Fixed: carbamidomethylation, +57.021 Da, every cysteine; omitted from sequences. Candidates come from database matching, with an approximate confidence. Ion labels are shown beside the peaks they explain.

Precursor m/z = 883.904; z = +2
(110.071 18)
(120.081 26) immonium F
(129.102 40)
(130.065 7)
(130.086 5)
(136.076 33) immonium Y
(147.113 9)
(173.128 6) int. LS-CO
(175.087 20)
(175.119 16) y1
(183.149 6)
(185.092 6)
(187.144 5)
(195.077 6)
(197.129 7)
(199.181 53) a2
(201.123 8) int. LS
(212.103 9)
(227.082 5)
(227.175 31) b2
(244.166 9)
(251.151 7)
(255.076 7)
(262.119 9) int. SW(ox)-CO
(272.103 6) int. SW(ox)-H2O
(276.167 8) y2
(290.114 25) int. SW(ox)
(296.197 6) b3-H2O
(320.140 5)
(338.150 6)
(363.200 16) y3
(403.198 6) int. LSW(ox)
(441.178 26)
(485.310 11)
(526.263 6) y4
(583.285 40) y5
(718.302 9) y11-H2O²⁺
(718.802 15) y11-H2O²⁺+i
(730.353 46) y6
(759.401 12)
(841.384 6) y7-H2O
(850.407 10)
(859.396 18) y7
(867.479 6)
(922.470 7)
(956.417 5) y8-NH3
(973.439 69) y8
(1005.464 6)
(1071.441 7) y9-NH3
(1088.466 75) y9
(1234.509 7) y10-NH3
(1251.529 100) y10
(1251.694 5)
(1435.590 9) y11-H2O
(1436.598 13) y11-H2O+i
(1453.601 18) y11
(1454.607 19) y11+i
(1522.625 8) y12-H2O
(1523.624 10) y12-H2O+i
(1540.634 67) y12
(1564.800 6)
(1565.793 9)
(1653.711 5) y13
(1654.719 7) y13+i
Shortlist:
#1 ILSW(ox)YDNEFGYSTR - 99%
Monoisotopic mass: 1765.7948 Da
Explained intensity: 74%
Cleavages seen: 13 of 13
Neutral mass: 1765.793 Da

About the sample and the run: The sample is from Borreliella burgdorferi. Conditions of this sample: run type: fraction series; strain: B31-5A4; extract: total proteome, high pH reversed-phase fractionation; fraction: fraction 6.